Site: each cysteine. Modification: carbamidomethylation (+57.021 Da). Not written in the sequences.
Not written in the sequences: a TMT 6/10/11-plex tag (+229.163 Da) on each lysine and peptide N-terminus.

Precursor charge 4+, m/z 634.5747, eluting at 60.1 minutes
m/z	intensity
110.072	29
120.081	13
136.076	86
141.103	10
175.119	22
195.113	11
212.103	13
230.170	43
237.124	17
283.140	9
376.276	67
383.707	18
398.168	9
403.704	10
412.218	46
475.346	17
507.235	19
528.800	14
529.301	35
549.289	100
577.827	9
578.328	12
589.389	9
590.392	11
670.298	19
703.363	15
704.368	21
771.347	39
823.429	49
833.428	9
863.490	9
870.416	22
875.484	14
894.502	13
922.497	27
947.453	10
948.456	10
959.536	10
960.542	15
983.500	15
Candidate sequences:
#1 GFDPGQDTYTAPPPSGENVK [high]
Modified residues: only the fixed ones | Chemical formula: C107[13C]8H173N25[15N]2O37 | Calculated mass: 2534.2695 Da | Error: +0.1 ppm | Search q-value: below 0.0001 | Species: Drosophila melanogaster | Precursor neutral mass: 2534.270 Da | Stretches of unproven order: G1-D3, P4-G5, Q6-P12, P14-E17
Matched peaks: 376.28 = y1; 475.35 = y2; 589.39 = y3; 959.54 = y7; 528.80 = y8²⁺; 549.29 = b3; 703.36 = b5; 283.14 = PGQ internal; 398.17 = DPGQ internal; 120.08 = imm(F); 136.08 = imm(Y); 230.17 = whole tag

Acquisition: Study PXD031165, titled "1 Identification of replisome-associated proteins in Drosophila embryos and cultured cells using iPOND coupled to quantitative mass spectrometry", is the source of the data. Biological source: Drosophila melanogaster. Sample details: extract: iPOND streptavidin pull-down of EdU-labelled nascent chromatin; multiplexed conditions: EdU pulse and thymidine chase replicates. The protease here was trypsin. Fragmentation | HCD.